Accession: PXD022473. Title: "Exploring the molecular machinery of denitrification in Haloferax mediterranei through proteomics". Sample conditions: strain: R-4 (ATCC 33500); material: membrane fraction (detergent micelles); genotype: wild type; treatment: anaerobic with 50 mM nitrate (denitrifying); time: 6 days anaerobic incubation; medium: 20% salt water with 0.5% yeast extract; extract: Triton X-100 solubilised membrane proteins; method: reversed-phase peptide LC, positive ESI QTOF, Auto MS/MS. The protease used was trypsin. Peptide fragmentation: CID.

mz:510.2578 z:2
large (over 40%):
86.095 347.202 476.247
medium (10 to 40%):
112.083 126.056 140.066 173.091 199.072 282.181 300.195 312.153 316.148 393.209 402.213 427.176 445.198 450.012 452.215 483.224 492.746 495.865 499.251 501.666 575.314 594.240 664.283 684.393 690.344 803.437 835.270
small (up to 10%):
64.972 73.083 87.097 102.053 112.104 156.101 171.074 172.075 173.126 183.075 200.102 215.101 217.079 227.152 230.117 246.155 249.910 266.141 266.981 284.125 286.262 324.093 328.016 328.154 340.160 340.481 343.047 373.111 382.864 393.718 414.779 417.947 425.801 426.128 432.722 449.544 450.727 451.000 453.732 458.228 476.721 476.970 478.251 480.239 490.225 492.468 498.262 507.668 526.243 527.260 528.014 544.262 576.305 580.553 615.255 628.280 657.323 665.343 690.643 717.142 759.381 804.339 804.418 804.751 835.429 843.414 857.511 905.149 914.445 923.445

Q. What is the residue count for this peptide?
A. 9 residues in total.

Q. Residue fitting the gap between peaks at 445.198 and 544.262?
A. Observed difference: 99.064. Matching residue: valine (V). Residue mass: 99.068.

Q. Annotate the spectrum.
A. [(246.16, "y2 +AR"), (347.20, "y3 +T"), (476.25, "y4 +E"), (575.31, "y5 +V"), (690.34, "y6 +D"), (803.44, "y7 +L"), (402.21, "y7 2+"), (217.08, "b2 +ES"), (445.20, "b4 +LD"), (544.26, "b5 +V"), (458.23, "y4-H2O"), (230.12, "y4-NH3 2+"), (393.21, "y7-H2O 2+"), (199.07, "b2-H2O"), (312.15, "b3-H2O"), (427.18, "b4-H2O"), (526.24, "b5-H2O"), (102.05, "a1"), (173.09, "int(TA)"), (215.10, "int(DV)"), (316.15, "int(SLD)"), (86.10, "immonium L/I"), (87.10, "immonium L/I isotope")]

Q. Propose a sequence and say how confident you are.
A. ESLDVETAR
Estimated probability: 0.90

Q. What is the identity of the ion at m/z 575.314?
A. Peak at m/z 575.314, assigned y5: the last 5 residues (VETAR), charge 1+.

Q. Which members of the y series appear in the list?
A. y2, y3, y4, y5, y6 and y7.